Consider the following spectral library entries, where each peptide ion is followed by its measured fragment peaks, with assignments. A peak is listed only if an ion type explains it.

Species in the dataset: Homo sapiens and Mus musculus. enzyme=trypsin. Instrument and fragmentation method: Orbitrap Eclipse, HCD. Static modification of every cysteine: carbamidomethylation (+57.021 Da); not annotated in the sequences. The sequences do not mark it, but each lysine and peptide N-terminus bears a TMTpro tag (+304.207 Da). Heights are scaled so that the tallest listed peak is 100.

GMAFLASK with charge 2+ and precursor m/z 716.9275
120.081 [22] (immonium F),
305.214 [53] (intact tag),
362.236 [40] (b1),
451.320 [60] (y1),
465.281 [23] (a2),
493.276 [47] (b2),
536.318 [12] (y7^2+),
538.352 [54] (y2),
564.313 [71] (b3),
609.389 [49] (y3),
683.386 [30] (a4),
711.381 [100] (b4),
722.473 [30] (y4),
796.470 [13] (a5),
824.466 [78] (b5),
869.540 [20] (y5),
895.503 [40] (b6),
940.578 [14] (y6),
982.534 [13] (b7),
1071.614 [8] (y7)
P(correct): 0.99

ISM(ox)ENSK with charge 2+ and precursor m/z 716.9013
305.214 [75] (intact tag),
390.304 [60] (a1),
418.299 [77] (b1),
451.320 [55] (y1),
477.336 [18] (a2),
505.331 [32] (b2),
538.352 [29] (y2),
588.370 [12] (b3-64),
652.395 [24] (y3),
684.902 [100] (precursor-64^2+),
763.427 [8] (y4-18),
781.436 [16] (y4),
831.453 [25] (b5-64),
864.473 [25] (y5-64),
895.449 [7] (b5),
918.483 [12] (b6-64),
951.506 [67] (y6-64),
1015.505 [10] (y6)
P(correct): 0.99

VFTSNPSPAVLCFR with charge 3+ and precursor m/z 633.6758
120.081 [22] (immonium F),
141.102 [12] (PA-28 internal),
157.097 [16] (PS-28 internal),
158.092 [4] (y1-17),
167.081 [5] (PS-18 internal),
169.097 [24] (PA internal),
175.119 [12] (y1),
185.092 [9] (PS internal),
202.082 [3] (SN internal),
212.103 [3] (NP internal),
268.166 [19] (PAV internal),
274.122 [5] (LC internal),
280.112 [7] (CF-28 internal),
305.161 [6] (y2-17),
305.215 [15] (intact tag),
308.107 [3] (CF internal),
322.188 [6] (y2),
376.288 [20] (a1),
381.250 [4] (PAVL internal),
404.283 [70] (b1),
431.734 [5] (y7^2+),
465.192 [11] (y3-17),
482.218 [10] (y3),
523.356 [5] (a2),
551.351 [44] (b2),
578.276 [6] (y4-17),
595.302 [20] (y4),
624.404 [4] (a3),
652.399 [22] (b3),
694.370 [21] (y5),
711.436 [4] (a4),
721.420 [19] (b4-18),
739.430 [18] (b4),
765.407 [26] (y6),
825.478 [9] (a5),
835.463 [8] (b5-18),
845.433 [7] (y7-17),
853.473 [39] (b5),
862.459 [100] (y7),
949.491 [12] (y8),
1028.532 [3] (y9-18),
1046.543 [16] (y9)
P(correct): 0.99

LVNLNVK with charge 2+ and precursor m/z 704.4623
186.124 [2] (VN-28 internal),
200.139 [3] (NL-28 internal),
214.118 [7] (VN internal),
228.134 [8] (NL internal),
305.214 [53] (intact tag),
327.203 [6] (VNL internal),
342.177 [4] (NLN internal),
390.304 [49] (a1),
418.299 [100] (b1),
441.246 [5] (VNLN internal),
451.320 [60] (y1),
489.372 [9] (a2),
517.367 [44] (b2),
550.389 [24] (y2),
603.415 [8] (a3),
631.410 [61] (b3),
647.405 [4] (y3-17),
664.431 [30] (y3),
695.949 [4] (precursor-17^2+),
716.499 [13] (a4),
744.494 [31] (b4),
777.515 [16] (y4),
830.542 [9] (a5),
841.510 [4] (b5-17),
858.536 [45] (b5),
874.531 [5] (y5-17),
891.558 [23] (y5),
929.610 [5] (a6),
957.605 [16] (b6),
973.600 [3] (y6-17),
990.626 [17] (y6)
P(correct): 0.95

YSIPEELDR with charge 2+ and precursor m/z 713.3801
136.076 [5] (immonium Y),
158.092 [14] (y1-17),
175.119 [100] (y1),
199.108 [11] (PE-28 internal),
227.103 [29] (PE internal),
273.119 [16] (y2-17),
290.146 [8] (y2),
305.215 [12] (intact tag),
356.146 [45] (PEE internal),
386.204 [8] (y3-17),
403.230 [29] (y3),
440.283 [13] (a1),
468.278 [30] (b1),
469.230 [21] (IPEE internal),
527.315 [5] (a2),
532.273 [34] (y4),
537.300 [10] (b2-18),
555.310 [48] (b2),
584.257 [26] (PEELD internal),
640.399 [15] (a3),
650.383 [12] (b3-18),
668.394 [42] (b3),
741.342 [30] (y6-17),
758.368 [42] (y6),
871.453 [8] (y7),
894.488 [10] (b5),
958.484 [24] (y8),
1023.532 [9] (b6)
P(correct): 0.99

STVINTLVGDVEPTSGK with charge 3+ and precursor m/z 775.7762
171.113 [8] (PT-28 internal),
181.097 [5] (PT-18 internal),
198.087 [18] (NT-18 internal),
199.108 [7] (PT internal),
216.098 [10] (NT internal),
228.134 [10] (IN internal),
272.124 [12] (VGD internal),
305.215 [12] (intact tag),
311.172 [11] (INT-18 internal),
329.182 [4] (INT internal),
392.247 [8] (b1),
397.241 [8] (y5^2+),
451.320 [22] (y1),
475.284 [5] (b2-18),
493.295 [22] (b2),
508.342 [34] (y2),
564.368 [11] (a3),
574.352 [9] (b3-18),
592.363 [100] (b3),
595.374 [38] (y3),
677.452 [5] (a4),
696.421 [19] (y4),
705.447 [79] (b4),
793.474 [69] (y5),
819.490 [40] (b5),
892.542 [5] (a6),
902.526 [35] (b6-18),
904.506 [10] (y6-18),
920.537 [32] (b6),
922.516 [9] (y6),
1015.610 [7] (b7-18),
1033.621 [12] (b7),
1132.688 [5] (b8),
1304.737 [4] (b10)
P(correct): 0.99